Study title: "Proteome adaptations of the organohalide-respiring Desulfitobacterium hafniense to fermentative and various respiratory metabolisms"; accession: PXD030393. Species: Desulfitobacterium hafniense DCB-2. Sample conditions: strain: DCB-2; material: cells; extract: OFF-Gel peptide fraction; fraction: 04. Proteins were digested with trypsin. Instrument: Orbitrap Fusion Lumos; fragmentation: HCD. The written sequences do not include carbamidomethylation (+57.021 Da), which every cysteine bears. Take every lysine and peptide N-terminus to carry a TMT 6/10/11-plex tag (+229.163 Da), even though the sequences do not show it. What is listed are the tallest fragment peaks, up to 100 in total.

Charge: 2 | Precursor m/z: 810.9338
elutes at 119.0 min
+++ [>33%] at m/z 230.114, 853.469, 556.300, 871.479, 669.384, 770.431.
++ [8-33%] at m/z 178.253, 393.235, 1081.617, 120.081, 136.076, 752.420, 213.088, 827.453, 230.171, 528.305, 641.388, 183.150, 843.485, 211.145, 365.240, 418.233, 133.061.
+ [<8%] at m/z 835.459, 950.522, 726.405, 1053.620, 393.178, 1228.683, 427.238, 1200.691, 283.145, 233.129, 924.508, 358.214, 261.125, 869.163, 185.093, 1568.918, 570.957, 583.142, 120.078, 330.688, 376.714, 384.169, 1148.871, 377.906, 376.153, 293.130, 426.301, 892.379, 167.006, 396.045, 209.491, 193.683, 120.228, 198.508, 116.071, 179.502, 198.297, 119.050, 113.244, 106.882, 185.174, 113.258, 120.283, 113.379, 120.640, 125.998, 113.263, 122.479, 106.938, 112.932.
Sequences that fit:
1) YYITTPIFYPN (0.99)
Formula: C78[13C]4H114N13[15N]O20; Calculated monoisotopic mass: 1619.8438 Da; Share of listed intensity explained: 80%; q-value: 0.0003; Protein: Methionine--tRNA ligase (metG, B8FY31); Residues: 3-13; Organism: Desulfitobacterium hafniense; Termini: one end was not made by the enzyme
Matched peaks: 133.061 y1 | 230.114 y2 | 393.178 y3 | 393.235 b1 | 556.300 b2 | 669.384 b3 | 770.431 b4 | 871.479 b5 | 1081.617 b7 | 1228.683 b8 | 213.088 y2-NH3 | 376.153 y3-NH3 | 752.420 b4-H2O | 853.469 b5-H2O | 950.522 b6-H2O | 365.240 a1 | 528.305 a2 | 641.388 a3 | 843.485 a5 | 1053.620 a7 | 1200.691 a8 | 183.150 int(PI-CO) | 211.145 int(PI) | 233.129 int(YP-CO) | 261.125 int(YP) | 358.214 int(PIF) | 120.081 immonium F | 136.076 immonium Y | 230.171 whole tag